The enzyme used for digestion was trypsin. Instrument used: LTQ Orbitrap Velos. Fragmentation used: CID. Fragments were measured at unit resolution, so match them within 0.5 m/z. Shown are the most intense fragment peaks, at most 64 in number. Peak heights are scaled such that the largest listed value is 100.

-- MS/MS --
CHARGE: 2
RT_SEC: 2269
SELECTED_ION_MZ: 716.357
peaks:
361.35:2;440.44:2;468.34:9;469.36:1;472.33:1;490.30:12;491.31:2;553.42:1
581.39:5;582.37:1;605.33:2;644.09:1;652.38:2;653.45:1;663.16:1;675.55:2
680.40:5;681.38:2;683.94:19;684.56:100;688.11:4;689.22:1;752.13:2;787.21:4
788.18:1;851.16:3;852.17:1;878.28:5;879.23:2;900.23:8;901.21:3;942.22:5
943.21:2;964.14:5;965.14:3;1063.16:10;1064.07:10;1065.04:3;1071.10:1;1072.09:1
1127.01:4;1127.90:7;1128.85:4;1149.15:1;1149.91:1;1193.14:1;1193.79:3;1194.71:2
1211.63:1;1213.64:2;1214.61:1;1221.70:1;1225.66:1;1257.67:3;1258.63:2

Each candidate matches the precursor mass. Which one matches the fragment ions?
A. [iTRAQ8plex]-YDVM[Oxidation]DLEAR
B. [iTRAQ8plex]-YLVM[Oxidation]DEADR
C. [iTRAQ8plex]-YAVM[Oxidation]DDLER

B, namely [iTRAQ8plex]-YLVM[Oxidation]DEADR.

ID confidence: 0.99
Annotated peaks:
y3	361.35
a1	440.44
b1	468.34
b1 isotope	469.36
y4	490.30
y4 isotope	491.31
b2	581.39
b2 isotope	582.37
a3	652.38
b3	680.40
b3 isotope	681.38
b8	1257.67
b8 isotope	1258.63